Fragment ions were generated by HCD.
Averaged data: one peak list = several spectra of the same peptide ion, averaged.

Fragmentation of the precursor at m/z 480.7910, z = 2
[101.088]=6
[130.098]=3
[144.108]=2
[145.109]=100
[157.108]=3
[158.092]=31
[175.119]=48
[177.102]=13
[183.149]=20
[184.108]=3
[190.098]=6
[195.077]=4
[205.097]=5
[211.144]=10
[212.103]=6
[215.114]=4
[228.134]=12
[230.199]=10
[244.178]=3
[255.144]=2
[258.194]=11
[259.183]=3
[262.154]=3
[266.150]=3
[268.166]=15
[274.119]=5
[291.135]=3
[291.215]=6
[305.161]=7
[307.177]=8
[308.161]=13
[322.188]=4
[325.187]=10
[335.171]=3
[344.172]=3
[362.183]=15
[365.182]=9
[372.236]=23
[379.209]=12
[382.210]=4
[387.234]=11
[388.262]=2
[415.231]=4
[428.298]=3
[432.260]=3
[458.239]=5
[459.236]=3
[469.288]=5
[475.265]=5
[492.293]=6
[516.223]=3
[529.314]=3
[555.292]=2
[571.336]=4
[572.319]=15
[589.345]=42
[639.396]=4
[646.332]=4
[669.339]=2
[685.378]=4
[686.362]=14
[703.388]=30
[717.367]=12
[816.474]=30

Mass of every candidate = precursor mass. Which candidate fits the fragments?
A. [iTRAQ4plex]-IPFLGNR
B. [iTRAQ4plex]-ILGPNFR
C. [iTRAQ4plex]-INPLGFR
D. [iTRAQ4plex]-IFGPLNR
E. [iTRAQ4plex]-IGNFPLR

Answer: C

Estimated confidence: secure
Fragment assignments: 145.109: intact tag, 157.108: y1-H2O+, 158.092: y1-NH3+, 175.119: y1+, 177.102: internal GF-CO, 183.149: internal PL-CO, 184.108: internal NP-CO, 205.097: internal GF, 211.144: internal PL, 212.103: internal NP, 230.199: a1+, 258.194: b1+, 268.166: internal PLG, 305.161: y2-NH3+, 322.188: y2+, 325.187: internal NPL, 362.183: y3-NH3+, 372.236: b2+, 379.209: y3+, 382.210: internal NPLG, 415.231: internal PLGF, 469.288: b3+, 475.265: y4-NH3+, 492.293: y4+, 572.319: y5-NH3+, 589.345: y5+, 639.396: b5+, 686.362: y6-NH3+, 703.388: y6+